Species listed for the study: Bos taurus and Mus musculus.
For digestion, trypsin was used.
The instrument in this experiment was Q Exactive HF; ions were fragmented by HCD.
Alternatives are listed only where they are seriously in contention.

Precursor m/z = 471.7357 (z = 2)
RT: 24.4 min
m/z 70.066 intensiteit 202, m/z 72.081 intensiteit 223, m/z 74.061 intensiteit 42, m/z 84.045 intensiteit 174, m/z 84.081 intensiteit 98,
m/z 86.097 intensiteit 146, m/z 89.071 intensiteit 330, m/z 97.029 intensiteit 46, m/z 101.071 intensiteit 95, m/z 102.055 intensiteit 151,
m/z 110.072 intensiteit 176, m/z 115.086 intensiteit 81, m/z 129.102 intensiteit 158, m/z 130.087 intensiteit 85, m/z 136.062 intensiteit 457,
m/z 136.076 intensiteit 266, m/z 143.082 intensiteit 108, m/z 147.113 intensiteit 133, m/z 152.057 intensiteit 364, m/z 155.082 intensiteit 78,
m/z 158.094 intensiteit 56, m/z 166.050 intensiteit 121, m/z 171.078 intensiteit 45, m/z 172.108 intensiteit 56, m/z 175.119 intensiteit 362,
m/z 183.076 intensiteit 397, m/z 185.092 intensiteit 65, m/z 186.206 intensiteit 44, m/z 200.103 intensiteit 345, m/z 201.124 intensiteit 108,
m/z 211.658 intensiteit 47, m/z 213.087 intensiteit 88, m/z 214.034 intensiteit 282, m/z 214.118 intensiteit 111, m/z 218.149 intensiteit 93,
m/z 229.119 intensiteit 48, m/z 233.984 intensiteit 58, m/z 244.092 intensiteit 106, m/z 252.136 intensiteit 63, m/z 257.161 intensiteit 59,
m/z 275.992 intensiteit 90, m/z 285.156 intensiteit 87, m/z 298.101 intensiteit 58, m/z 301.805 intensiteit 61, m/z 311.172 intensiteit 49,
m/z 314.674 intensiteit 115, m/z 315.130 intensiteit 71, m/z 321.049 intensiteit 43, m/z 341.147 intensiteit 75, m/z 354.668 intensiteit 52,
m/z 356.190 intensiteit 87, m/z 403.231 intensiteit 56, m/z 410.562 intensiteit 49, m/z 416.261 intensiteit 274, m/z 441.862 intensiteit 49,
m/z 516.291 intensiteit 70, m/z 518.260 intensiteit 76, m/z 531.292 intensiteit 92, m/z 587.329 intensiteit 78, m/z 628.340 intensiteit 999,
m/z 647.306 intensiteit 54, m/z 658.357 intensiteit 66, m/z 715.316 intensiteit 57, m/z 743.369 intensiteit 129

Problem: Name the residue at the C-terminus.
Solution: R, arginine.

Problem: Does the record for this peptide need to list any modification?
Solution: No, none to report.

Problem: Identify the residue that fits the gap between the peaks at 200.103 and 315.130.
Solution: Observed 115.027, residue mass 115.027, matched to aspartate (D).

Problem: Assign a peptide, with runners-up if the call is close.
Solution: AQDPDQLR
Posterior probability: 0.98

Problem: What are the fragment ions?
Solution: y1 = 175.119, y3 = 416.261, y4 = 531.292, y5 = 628.340, y5²⁺ = 314.674, y6 = 743.369, b2 = 200.103, b3 = 315.130, y1-NH3 = 158.094, b2-NH3 = 183.076, b3-NH3 = 298.101, a2 = 172.108, internal QDP = 341.147, imm P = 70.066, imm Q-NH3 = 84.045, imm L/I = 86.097, imm Q = 101.071